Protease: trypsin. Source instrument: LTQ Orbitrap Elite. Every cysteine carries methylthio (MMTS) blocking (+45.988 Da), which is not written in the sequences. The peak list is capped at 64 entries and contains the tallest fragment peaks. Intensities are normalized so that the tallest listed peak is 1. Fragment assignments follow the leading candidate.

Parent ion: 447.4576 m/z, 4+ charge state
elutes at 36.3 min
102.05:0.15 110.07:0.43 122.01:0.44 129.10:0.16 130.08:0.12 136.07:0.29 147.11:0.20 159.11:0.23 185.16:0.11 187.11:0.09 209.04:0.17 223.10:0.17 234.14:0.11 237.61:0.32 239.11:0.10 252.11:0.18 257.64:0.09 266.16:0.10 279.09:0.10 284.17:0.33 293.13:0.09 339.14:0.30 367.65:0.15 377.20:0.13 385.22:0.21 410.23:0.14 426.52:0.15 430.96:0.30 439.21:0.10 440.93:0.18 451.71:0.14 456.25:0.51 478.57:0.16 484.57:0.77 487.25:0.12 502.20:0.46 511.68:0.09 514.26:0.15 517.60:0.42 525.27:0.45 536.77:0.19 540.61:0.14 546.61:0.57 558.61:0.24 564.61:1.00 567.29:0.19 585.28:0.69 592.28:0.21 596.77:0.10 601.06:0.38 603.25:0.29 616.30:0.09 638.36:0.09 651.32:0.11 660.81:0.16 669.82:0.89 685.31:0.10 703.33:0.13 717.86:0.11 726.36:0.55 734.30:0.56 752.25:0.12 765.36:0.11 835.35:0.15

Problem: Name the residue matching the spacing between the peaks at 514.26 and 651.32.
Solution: Gap: 137.06 | Match: histidine (H) | Residue mass: 137.06

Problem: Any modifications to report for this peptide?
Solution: None.

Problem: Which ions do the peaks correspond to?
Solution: 147.11 (y1), 377.20 (y3), 514.26 (y4), 257.64 (y4 2+), 651.32 (y5), 765.36 (y6), 451.71 (y7 2+), 536.77 (y9 2+), 669.82 (y11 2+), 726.36 (y12 2+), 484.57 (y12 3+), 517.60 (y13 3+), 546.61 (y14 3+), 592.28 (y10-H2O 2+), 660.81 (y11-H2O 2+), 717.86 (y12-NH3 2+), 122.01 (a1), 209.04 (a2), 102.05 (imm(E)), 110.07 (imm(H))

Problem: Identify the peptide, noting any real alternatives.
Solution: CSVLHEGLHNHHTEK (99%)

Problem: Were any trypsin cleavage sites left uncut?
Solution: Count: 0.